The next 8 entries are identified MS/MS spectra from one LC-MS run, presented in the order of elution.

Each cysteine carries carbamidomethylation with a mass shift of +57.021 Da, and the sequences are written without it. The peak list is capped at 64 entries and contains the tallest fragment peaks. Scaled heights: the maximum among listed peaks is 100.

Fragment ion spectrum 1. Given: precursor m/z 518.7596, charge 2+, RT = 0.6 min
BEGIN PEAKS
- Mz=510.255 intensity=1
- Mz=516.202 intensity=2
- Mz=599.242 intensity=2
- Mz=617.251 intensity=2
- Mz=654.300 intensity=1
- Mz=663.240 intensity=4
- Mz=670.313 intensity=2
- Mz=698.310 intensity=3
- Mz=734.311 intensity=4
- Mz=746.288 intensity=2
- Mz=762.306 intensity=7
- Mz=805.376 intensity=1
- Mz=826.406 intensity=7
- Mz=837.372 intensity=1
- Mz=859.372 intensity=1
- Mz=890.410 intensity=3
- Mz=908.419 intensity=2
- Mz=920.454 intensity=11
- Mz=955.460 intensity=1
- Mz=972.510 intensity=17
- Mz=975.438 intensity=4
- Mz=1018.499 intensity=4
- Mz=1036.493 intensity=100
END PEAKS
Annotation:
510.26 → precursor-NH3++
516.20 → b4
599.24 → b5-CH4SO
663.24 → b5
698.31 → b6-CH4SO
734.31 → a6
762.31 → b6
826.41 → b7-CH4SO
890.41 → b7
Best match: DRDEM[+15.9949]VKK
Confidence: high
Other candidates: none
Error: +2.7 ppm; Share of listed intensity explained: 18%; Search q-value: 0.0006

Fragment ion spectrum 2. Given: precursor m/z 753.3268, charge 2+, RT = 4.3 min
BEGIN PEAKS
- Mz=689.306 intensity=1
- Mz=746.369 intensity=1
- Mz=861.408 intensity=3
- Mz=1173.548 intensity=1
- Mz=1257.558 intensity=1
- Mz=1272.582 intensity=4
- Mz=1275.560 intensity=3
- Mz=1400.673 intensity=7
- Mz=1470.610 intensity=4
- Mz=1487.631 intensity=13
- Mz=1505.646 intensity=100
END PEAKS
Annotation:
746.37 → y6
861.41 → y7
1257.56 → y11-H2O
1275.56 → y11
1505.65 → precursor
Best match: ETNGNEDEEGRQK
Confidence: high
Other candidates: none
Error: +0.0 ppm; Share of listed intensity explained: 78%; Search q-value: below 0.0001

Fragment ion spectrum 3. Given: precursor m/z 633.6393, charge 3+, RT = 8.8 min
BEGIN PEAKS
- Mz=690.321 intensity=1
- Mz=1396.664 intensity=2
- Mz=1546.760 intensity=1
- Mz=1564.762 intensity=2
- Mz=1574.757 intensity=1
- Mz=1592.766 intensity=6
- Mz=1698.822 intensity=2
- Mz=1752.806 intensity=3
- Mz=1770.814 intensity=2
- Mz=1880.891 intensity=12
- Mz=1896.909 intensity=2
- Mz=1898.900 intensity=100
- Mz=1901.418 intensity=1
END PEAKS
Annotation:
690.32 → b12-NH3++
1396.66 → b12
1564.76 → a14
1574.76 → b14-H2O
1592.77 → b14
1698.82 → y14
1752.81 → b15
1898.90 → precursor
Best match: EAEEENRDRIPGPVCK
Confidence: high
Other candidates: none
Error: +0.4 ppm; Share of listed intensity explained: 87%; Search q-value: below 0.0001

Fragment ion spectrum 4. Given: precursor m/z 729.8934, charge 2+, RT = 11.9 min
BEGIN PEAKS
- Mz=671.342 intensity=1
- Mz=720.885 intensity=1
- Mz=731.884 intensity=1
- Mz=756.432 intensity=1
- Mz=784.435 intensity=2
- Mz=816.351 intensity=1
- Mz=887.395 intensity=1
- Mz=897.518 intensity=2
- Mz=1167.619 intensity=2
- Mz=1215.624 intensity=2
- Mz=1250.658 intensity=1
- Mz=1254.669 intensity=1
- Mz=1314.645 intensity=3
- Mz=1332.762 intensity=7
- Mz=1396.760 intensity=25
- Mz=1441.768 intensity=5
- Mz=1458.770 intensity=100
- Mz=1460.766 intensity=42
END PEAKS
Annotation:
671.34 → b6
720.89 → precursor-H2O++
756.43 → a7
784.44 → b7
897.52 → b8
1215.62 → b11
1458.77 → precursor
Best match: GLRENTIICASPK
Confidence: high
Other candidates: none
Error: +4.2 ppm; Share of listed intensity explained: 55%; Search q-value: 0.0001

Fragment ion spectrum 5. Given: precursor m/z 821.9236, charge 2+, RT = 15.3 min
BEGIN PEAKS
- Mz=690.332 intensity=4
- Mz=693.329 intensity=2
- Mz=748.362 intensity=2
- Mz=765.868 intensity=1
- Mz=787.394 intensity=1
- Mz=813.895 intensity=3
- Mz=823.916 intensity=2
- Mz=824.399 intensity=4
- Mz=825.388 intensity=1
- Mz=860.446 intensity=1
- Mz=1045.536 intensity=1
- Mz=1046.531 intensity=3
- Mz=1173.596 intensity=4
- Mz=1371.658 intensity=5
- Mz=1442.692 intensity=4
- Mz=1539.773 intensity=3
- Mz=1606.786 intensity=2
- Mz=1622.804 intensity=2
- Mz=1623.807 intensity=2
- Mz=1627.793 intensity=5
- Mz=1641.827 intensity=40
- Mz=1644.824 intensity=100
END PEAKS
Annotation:
690.33 → y5
825.39 → b8
1371.66 → y11
1442.69 → y12
Best match: ISAPTPEEKEDWIK
Confidence: high
Other candidates: none
Error: +4.7 ppm; Share of listed intensity explained: 7%; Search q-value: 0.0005

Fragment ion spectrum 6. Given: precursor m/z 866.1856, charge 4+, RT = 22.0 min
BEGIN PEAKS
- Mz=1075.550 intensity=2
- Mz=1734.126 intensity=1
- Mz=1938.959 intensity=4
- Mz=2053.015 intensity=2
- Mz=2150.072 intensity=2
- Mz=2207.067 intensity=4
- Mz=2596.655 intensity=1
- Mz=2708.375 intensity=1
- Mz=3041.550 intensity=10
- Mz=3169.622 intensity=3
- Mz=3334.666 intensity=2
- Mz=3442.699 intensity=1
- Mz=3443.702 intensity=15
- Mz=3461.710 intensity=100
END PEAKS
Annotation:
1075.55 → y17++
1938.96 → y15
2053.02 → y16
2150.07 → y17
2207.07 → y18
2708.38 → y23
3041.55 → y26
3169.62 → y27
3461.71 → precursor
Best match: EYQPHVIVSTTGPNPFNTLTDRELEEYRR
Confidence: high
Other candidates: none
Error: +3.5 ppm; Share of listed intensity explained: 86%; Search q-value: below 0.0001

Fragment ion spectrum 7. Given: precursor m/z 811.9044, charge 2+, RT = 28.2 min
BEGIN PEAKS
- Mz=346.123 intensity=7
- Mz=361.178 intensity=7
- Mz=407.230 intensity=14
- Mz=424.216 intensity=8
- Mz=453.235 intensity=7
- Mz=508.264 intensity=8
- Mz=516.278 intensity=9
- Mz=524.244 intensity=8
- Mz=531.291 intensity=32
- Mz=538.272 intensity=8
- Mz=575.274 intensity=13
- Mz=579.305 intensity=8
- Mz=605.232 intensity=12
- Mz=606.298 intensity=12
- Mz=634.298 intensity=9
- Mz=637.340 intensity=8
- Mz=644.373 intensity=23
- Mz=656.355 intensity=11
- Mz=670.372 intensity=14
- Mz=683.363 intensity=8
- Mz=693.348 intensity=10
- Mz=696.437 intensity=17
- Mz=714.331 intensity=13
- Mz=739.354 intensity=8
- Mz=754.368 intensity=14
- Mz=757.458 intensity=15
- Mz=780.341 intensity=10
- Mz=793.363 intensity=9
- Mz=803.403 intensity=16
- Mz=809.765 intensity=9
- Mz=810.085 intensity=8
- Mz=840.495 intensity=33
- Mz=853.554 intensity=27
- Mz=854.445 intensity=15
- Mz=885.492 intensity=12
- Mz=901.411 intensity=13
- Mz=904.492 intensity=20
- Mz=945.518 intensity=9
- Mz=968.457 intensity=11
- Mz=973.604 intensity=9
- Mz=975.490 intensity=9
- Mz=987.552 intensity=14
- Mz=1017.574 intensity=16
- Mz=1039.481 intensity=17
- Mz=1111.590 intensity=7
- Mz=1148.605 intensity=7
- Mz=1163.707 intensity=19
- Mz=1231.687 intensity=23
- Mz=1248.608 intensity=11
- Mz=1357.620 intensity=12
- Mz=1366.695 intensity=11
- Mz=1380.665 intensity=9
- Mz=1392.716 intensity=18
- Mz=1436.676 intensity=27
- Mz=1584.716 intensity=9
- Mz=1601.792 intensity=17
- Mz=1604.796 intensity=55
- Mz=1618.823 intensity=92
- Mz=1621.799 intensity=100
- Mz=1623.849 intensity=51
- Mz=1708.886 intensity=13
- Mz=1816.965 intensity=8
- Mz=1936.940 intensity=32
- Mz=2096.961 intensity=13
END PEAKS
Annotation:
453.24 → b4-H2O
508.26 → y3
579.31 → y4
634.30 → y10++
693.35 → y5
1039.48 → y8
1380.67 → y11
Best match: ELLDLAM[+15.9949]QNAWFR
Confidence: high
Other candidates: none
Error: +1.2 ppm; Share of listed intensity explained: 6%; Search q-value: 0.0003

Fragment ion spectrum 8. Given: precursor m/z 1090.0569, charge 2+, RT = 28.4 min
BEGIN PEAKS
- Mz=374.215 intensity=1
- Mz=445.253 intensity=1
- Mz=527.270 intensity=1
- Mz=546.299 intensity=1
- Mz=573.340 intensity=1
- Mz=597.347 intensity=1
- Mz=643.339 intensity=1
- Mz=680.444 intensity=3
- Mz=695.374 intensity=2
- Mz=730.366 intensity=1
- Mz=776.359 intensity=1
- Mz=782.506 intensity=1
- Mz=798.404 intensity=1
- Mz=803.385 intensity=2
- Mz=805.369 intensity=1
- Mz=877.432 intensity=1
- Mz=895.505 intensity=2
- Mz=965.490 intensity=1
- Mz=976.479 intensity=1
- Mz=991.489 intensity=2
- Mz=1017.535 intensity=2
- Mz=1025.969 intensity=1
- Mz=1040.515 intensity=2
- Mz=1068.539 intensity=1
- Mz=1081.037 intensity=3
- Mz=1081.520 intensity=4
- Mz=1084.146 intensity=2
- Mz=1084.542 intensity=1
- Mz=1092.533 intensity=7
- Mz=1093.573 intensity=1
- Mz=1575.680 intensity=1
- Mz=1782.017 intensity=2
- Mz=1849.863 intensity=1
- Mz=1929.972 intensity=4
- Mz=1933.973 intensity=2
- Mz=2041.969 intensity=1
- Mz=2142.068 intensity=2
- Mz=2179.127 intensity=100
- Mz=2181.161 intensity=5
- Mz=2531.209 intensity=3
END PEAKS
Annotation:
374.22 → y4
445.25 → y5
546.30 → y6
776.36 → b7
976.48 → b9
1017.54 → y11
1081.04 → precursor-H2O++
1849.86 → y18-NH3
Best match: AQINSFDSLWGETALTAAAGR
Confidence: high
Other candidates: none
Error: +13.2 ppm; Share of listed intensity explained: 7%; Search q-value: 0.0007

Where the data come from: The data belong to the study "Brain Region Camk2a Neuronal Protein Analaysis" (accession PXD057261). Organism of origin: Mus musculus. Camk2a+ excitatory neurons in mice were labelled in vivo with a cell-type-specific BONCAT tool (mutant PheRS expressed under Camk2a-Cre), brain regions were dissected, and labelled nascent proteins were enriched and analysed by LC-MS. These runs compare cortex from a BONCAT transgenic mouse with a wild-type background control to identify labelled neuronal proteins. Experimental condition: extract: BONCAT-labelled protein enrichment (DBCO beads). enzyme=trypsin. Data were collected on timsTOF Pro.